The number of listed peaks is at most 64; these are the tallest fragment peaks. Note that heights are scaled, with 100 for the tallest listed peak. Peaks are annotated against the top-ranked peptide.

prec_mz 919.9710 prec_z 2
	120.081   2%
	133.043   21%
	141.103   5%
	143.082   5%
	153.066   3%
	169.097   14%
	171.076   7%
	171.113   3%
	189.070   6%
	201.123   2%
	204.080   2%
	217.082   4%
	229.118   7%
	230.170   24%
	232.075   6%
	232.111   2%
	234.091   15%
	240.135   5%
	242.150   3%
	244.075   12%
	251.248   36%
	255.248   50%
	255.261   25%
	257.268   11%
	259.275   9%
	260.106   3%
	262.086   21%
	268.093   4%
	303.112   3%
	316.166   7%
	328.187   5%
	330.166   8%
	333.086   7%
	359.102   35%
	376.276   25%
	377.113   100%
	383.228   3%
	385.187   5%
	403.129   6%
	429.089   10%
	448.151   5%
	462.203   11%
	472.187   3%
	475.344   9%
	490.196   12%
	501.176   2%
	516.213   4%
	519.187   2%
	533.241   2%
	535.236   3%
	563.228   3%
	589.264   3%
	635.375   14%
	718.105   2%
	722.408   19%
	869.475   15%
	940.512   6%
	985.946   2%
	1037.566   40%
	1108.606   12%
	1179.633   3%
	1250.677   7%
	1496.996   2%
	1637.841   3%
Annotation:
376.276: y1 +K[TMT6plex]
475.344: y2 +V
635.375: y3 +C[Carbamidomethyl]
722.408: y4 +S
869.475: y5 +F
940.512: y6 +A
1037.566: y7 +P
1108.606: y8 +A
1179.633: y9 +A
1250.677: y10 +A
262.086: b2 +C[Carbamidomethyl]T
377.113: b3 +D
490.196: b4 +L
589.264: b5 +V
244.075: b2-H2O
359.102: b3-H2O
472.187: b4-H2O
133.043: a1
234.091: a2
462.203: a4
141.103: internal-AP-CO
143.082: internal-AA
169.097: internal-AP
171.113: internal-VA
201.123: internal-DL-CO
217.082: internal-TD
229.118: internal-DL
232.111: internal-C[Carbamidomethyl]V-CO
240.135: internal-AAP
242.150: internal-VAA
260.106: internal-C[Carbamidomethyl]V
316.166: internal-PAF
328.187: internal-DLV
330.166: internal-TDL
563.228: internal-PAFSC[Carbamidomethyl]
120.081: imm F
230.170: intact tag
Ranked matches:
1. C[Carbamidomethyl]TDLVAAAPAFSC[Carbamidomethyl]VK[TMT6plex] (secure)
PTMs: carbamidomethylation on C1, carbamidomethylation on C13 and a TMT 6/10/11-plex tag on K15
Chemical formula: C77[13C]4H132N19[15N]O24S2
Calculated monoisotopic mass: 1837.9269 Da
Mass error: +0.3 ppm
Matched intensity: 69%
Protein: Serotransferrin (A0A3Q2DRA0)
Residues: 37-51
Organism: Cyprinodon variegatus
Observed mass: 1837.927 Da

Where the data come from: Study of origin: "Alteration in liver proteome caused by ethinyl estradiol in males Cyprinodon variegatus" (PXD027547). The sample was obtained from Cyprinodon variegatus. Sample conditions: run type: fraction series; material: liver; sex: male; TMT mix: 5 ethinyl estradiol 100 ng/L pools and 5 solvent control (DMSO) pools; time: 7 days exposure. Digested with trypsin. The experiment used LTQ Orbitrap Elite as its mass spectrometer.